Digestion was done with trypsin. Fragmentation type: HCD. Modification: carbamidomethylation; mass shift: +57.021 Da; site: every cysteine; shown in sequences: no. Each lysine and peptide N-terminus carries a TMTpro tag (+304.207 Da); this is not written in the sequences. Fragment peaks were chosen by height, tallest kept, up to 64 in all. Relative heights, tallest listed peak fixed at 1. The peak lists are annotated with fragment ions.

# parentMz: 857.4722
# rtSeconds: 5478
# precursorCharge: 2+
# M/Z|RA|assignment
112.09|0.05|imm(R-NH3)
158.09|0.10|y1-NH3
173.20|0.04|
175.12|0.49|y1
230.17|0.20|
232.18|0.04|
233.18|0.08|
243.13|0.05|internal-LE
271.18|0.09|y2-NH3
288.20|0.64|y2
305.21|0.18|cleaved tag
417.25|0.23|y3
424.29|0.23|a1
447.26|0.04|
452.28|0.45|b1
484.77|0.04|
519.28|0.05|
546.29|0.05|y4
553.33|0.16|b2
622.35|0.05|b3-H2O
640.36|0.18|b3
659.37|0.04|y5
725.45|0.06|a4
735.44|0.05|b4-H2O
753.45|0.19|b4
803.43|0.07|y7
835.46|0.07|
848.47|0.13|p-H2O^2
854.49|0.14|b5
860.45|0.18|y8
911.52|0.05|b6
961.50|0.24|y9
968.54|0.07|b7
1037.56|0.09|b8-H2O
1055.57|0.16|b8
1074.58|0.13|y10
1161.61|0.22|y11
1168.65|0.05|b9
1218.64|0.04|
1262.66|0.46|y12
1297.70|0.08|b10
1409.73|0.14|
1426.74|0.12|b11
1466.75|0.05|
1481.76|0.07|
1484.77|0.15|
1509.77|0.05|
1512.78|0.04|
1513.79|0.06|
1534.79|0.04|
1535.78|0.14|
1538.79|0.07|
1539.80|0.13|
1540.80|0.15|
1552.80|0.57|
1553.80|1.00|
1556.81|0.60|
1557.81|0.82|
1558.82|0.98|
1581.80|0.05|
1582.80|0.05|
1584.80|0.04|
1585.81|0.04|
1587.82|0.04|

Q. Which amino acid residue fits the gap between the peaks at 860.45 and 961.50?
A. The match is threonine (T): gap 101.05, residue mass 101.05.

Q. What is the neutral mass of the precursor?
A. Computed: 1712.930 Da. Method: (m/z − 1.00728) × 2.

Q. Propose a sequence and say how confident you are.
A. {"FTSLTGGSLEELR": "99%"}